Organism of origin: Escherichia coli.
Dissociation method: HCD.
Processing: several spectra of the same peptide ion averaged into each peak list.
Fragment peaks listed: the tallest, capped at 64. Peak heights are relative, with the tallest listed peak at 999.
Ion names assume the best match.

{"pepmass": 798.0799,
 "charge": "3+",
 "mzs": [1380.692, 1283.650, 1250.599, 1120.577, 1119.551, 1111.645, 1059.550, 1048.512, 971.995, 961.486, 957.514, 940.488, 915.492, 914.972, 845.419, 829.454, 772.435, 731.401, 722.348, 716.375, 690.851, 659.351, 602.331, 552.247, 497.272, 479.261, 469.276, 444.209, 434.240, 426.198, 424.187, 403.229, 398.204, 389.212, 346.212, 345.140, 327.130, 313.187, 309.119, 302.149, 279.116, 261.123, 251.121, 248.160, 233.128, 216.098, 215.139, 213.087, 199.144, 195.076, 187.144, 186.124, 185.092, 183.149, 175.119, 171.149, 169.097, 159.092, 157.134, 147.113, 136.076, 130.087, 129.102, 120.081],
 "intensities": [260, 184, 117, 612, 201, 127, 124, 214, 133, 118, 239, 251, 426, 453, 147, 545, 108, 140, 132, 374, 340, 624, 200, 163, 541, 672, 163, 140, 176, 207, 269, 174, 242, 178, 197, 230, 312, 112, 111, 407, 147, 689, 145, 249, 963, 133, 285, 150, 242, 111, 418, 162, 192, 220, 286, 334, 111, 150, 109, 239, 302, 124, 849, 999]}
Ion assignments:
  120.081 Imm-F
  129.102 y1-H2O
  130.087 y1-NH3
  147.113 y1
  186.124 y2-H2O
  213.087 b2-H2O
  327.130 b3-H2O
  345.140 b3
  389.212 y4
  426.198 b4-H2O
  444.209 b4
  716.375 y7
  845.419 y8
  940.488 y9-H2O
  1059.550 y10
First choice: ETNVVLKPGM(ox)TFTIEPMVNAGK, 0.90
Backbone bonds with an ion: 7 of 21
Organism: Escherichia coli
Order taken from the database: E1-N3, V5-F12, T13-I14, P16-V18, N19-G21